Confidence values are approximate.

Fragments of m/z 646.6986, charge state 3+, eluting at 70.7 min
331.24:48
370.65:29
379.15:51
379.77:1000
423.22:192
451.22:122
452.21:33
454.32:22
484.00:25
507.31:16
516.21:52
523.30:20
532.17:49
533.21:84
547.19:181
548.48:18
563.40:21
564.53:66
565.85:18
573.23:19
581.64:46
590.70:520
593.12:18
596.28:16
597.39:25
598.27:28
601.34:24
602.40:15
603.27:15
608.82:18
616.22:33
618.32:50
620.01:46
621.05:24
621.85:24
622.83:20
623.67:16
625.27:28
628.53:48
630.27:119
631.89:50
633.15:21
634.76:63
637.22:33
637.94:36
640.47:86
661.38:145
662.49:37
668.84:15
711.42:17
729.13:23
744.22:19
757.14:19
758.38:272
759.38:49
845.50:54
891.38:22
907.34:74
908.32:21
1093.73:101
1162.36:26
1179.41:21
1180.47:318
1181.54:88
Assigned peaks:
451.22 → y1
661.38 → y3
331.24 → y3(2+)
758.38 → y4
379.77 → y4(2+)
845.50 → y5
423.22 → y5(2+)
516.21 → y6(2+)
907.34 → b6
454.32 → b6(2+)
547.19 → b7(2+)
1180.47 → b8
590.70 → b8(2+)
532.17 → b3-H2O
533.21 → b3-NH3
630.27 → b9-H2O(2+)
452.21 → y1 M+1
662.49 → y3 M+1
759.38 → y4 M+1
908.32 → b6 M+1
1181.54 → b8 M+1
Proposed peptide: [TMTpro]-SSADLEWSPPLK[TMTpro] - 0.99
Monoisotopic mass: 1937.0755 Da
Mass error: -0.8 ppm
Intensity explained: 72%
Bond coverage: 5 of 11
Protein match: Titin (TTN, Q8WZ42)
Position in protein: 17362-17373
Protein's organism: Homo sapiens

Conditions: The analysed material came from Homo sapiens. Digestion protease: trypsin. The fragmentation method was CID, and the measurements were made on Orbitrap Fusion Lumos. Fragment m/z values are accurate only to about 0.5.